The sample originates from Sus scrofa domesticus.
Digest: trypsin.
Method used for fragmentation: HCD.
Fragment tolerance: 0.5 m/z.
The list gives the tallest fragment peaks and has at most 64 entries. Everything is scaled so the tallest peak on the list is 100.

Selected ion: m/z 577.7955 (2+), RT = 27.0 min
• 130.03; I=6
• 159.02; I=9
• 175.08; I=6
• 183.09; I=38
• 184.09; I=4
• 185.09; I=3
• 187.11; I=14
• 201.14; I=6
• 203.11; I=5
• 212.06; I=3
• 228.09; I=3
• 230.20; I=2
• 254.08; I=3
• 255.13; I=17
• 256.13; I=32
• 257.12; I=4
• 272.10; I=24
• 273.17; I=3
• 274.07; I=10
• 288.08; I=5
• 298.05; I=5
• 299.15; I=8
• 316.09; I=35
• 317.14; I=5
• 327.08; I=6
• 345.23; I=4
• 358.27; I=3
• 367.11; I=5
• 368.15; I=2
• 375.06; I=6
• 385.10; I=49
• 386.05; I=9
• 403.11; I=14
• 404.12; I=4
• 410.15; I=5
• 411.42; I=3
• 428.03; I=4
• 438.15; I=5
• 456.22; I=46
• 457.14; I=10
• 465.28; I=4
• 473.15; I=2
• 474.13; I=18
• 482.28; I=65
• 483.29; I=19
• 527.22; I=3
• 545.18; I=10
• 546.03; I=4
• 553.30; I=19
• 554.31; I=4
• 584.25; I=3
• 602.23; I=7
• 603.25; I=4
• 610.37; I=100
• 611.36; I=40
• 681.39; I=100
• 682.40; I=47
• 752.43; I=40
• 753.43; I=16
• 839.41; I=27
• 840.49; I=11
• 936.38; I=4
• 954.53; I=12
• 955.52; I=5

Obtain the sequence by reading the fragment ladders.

The precursor at m/z 577.7955 with charge 2+ has a neutral mass of 1153.576 Da.

y ladder from the C-terminus, baseline water + proton = 19.018:
y1 175.08: +156.06 = R
y2 272.10: +97.02 = P
y4 482.28: +210.18 = perhaps L/I + P (order unknown)
y5 553.30: +71.02 = A
y6 610.37: +57.07 = G
y7 681.39: +71.02 = A
y8 752.43: +71.04 = A
y9 839.41: +86.98 = S
y10 954.53: +115.12 = D
Last y ion to whole peptide (MH+): 200.05 = perhaps A + E, or L/I + S, or T + V (order unknown)

b-ion series, N-terminus onward, starting at 1.007 (a proton):
b1 130.03: +129.02 = a gap consistent with E
b2 201.14: +71.11 = A
b3 316.09: +114.95 = D
b4 403.11: +87.02 = S
b5 474.13: +71.02 = A
b6 545.18: +71.05 = A
b7 602.23: +57.05 = G

So far the sequence reads [129.02]ADSAAGA[210.18]PR, with masses in place of the unread parts.

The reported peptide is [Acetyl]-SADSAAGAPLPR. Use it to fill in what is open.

The gap of 129.02 is [Acetyl]-S, calculated 129.043.
The gap of 210.18 is PL, calculated 210.137.
The peptide's calculated mass is 1153.573 Da.

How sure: firm
Labelled peaks:
610.37: y6
681.39: y7
482.28: y4
385.10: b4-H2O or y3
682.40: y7 M+1
456.22: b5-H2O
611.36: y6 M+1
752.43: y8
183.09: b2-H2O
316.09: b3
839.41: y9
272.10: y2
483.29: y4 M+1
553.30: y5
474.13: b5
255.13: y2-NH3
753.43: y8 M+1
403.11: b4
954.53: y10
840.49: y9 M+1
457.14: b5-H2O M+1
545.18: b6
602.23: b7
130.03: b1
175.08: y1
201.14: b2
375.06: a4
298.05: b3-H2O
955.52: y10 M+1
288.08: a3
465.28: y4-NH3
554.31: y5 M+1
603.25: b7 M+1
404.12: b4 M+1
546.03: b6 M+1
936.38: y10-H2O
527.22: b6-H2O
254.08: y2-H2O
584.25: b7-H2O